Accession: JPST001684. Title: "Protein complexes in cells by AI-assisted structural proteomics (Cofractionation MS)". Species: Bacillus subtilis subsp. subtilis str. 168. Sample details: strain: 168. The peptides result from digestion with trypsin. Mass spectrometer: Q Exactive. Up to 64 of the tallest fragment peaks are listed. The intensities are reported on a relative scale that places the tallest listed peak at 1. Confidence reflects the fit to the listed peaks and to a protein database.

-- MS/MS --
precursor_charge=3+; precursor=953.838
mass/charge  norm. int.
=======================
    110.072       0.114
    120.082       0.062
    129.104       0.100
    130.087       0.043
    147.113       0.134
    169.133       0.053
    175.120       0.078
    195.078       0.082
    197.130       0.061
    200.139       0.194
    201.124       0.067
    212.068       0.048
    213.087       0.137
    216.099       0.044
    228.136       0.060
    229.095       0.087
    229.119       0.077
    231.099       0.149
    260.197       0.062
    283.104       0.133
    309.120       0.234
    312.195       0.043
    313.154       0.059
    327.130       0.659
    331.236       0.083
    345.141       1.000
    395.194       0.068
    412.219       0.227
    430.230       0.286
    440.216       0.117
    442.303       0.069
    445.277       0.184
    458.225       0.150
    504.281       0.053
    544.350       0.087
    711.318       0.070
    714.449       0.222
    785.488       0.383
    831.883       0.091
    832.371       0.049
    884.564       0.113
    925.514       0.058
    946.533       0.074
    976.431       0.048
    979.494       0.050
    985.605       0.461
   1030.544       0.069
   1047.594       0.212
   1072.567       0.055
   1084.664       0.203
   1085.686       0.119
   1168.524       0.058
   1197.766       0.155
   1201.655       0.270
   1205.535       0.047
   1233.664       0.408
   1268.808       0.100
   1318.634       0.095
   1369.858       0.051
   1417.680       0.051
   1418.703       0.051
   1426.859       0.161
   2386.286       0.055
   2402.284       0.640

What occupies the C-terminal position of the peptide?
K, lysine.

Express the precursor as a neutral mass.
Neutral mass = 3 × (m/z − 1.00728) = 2858.492 Da.

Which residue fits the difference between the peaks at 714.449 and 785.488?
Here the gap is 71.039, a match for alanine (A) with its residue mass of 71.037.

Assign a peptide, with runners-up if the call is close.
ETNIPVFHDDQHGTAIVTVAGLVNALK (99%)

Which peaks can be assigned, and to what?
110.07 -> immonium H, 120.08 -> immonium F, 129.10 -> y1-H2O, 130.09 -> y1-NH3, 147.11 -> y1, 169.13 -> PV-CO internal, 197.13 -> PV internal, 200.14 -> NI-CO internal, 201.12 -> VT internal, 213.09 -> b2-H2O, 216.10 -> TN internal, 228.14 -> NI internal, 231.10 -> b2, 260.20 -> y2, 327.13 -> b3-H2O, 331.24 -> y3, 345.14 -> b3, 430.23 -> a4, 440.22 -> b4-H2O, 445.28 -> y4, 458.23 -> b4, 544.35 -> y5, 714.45 -> y7, 785.49 -> y8, 831.88 -> b15²⁺, 884.56 -> y9, 985.61 -> y10, 1084.66 -> y11, 1168.52 -> b10, 1197.77 -> y12, 1201.66 -> y23²⁺, 1268.81 -> y13, 1369.86 -> y14, 1426.86 -> y15, 2402.28 -> y23

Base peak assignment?
m/z 345.141 represents b3, namely the first 3 residues (ETN), charge 1+.

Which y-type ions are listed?
y1, y2, y3, y4, y5, y7, y8, y9, y10, y11, y12, y13, y14, y15 and y23.

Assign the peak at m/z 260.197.
m/z 260.197 is identified as y2, representing the last 2 residues (LK), charge 1+.